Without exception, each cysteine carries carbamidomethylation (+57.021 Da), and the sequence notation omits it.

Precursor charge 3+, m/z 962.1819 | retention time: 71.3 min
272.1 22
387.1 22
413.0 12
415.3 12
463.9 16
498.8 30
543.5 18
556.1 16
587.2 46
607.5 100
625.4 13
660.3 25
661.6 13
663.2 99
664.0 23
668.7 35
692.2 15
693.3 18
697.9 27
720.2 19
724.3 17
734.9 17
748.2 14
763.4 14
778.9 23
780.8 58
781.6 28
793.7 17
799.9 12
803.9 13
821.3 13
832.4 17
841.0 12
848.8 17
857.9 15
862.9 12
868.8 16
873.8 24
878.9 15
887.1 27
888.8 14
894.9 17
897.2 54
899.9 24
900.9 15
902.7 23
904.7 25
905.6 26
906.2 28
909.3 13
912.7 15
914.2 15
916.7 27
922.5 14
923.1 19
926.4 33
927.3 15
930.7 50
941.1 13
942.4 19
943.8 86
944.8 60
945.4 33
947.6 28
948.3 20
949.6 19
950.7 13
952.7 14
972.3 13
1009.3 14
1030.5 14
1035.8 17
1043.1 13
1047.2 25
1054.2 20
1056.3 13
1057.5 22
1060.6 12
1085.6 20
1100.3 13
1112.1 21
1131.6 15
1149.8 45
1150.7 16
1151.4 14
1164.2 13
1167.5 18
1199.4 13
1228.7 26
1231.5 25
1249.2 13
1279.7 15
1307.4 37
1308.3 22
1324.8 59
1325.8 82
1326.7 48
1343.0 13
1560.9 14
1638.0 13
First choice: VQRQEDGSLAFSQ[Deamidated]IPAAQSALVSLDPR
Confidence: 25%
Alternative assignments: VQ[Deamidated]RQEDGSLAFSQIPAAQSALVSLDPR [15%]; VQRQ[Deamidated]EDGSLAFSQIPAAQSALVSLDPR [15%]; VQRQEDGSLAFSQIPAAQ[Deamidated]SALVSLDPR [5%]
Ion assignments under the best match: 272.1 y2 | 387.1 y3 | 587.2 y5 | 663.2 y13(2+) | 724.3 b13(2+) | 780.8 b14(2+) | 1085.6 y10 | 1100.3 b21(2+) | 1149.8 b22(2+) | 1231.5 b11 | 1307.4 b25(2+) | 1324.8 y13 | 1560.9 b14

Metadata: Sample details: organism: Azotobacter chroococcum; strain: NCIMB 8003; material: cells. Enzymatic digestion was performed using trypsin. The measurements used Orbitrap Fusion as the mass spectrometer and CID for fragmentation. Fragments were measured at unit resolution, so match them within 0.5 m/z.